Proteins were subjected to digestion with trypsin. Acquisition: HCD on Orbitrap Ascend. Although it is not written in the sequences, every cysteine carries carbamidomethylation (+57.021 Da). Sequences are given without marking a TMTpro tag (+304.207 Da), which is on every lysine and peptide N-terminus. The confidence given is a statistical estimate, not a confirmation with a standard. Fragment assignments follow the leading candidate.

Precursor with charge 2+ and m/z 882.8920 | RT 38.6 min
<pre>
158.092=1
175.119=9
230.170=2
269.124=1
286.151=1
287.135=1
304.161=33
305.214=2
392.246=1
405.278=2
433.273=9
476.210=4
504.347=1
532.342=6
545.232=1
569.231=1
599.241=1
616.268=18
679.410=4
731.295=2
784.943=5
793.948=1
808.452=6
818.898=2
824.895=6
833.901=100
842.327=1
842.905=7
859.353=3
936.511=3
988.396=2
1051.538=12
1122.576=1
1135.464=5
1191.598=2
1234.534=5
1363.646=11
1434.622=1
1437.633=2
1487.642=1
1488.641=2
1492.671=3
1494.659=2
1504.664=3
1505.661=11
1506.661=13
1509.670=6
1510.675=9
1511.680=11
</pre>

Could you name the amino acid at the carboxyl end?
R (arginine).

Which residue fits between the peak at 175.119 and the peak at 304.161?
The step is 129.042; glutamate (E) has residue mass 129.043 and matches it.

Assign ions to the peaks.
175.12 -> y1+ +R | 304.16 -> y2+ +E | 476.21 -> y4+ +GD | 433.27 -> b1+ +Q | 532.34 -> b2+ +V | 679.41 -> b3+ +F | 808.45 -> b4+ +E | 936.51 -> b5+ +Q | 1051.54 -> b6+ +D | 1122.58 -> b7+ +A | 158.09 -> y1-NH3+ | 286.15 -> y2-H2O+ | 287.14 -> y2-NH3+ | 545.23 -> y5-H3PO4+ | 616.27 -> y6-H3PO4+ | 731.30 -> y7-H3PO4+ | 859.35 -> y8-H3PO4+ | 988.40 -> y9-H3PO4+ | 1135.46 -> y10-H3PO4+ | 1234.53 -> y11-H3PO4+ | 1191.60 -> b8-H3PO4+ | 1363.65 -> b10-H3PO4+ | 405.28 -> a1+ | 504.35 -> a2+ | 833.90 -> parent-H3PO4++ | 305.21 -> tag ion

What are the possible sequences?
QVFEQDAS[+79.9663]GDER - 99%

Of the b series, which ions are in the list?
b1, b2, b3, b4, b5, b6 and b7.

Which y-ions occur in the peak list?
y1, y2 and y4.

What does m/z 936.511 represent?
That's b5+ at m/z 936.511, in other words the first 5 residues (QVFEQ), charge 1+.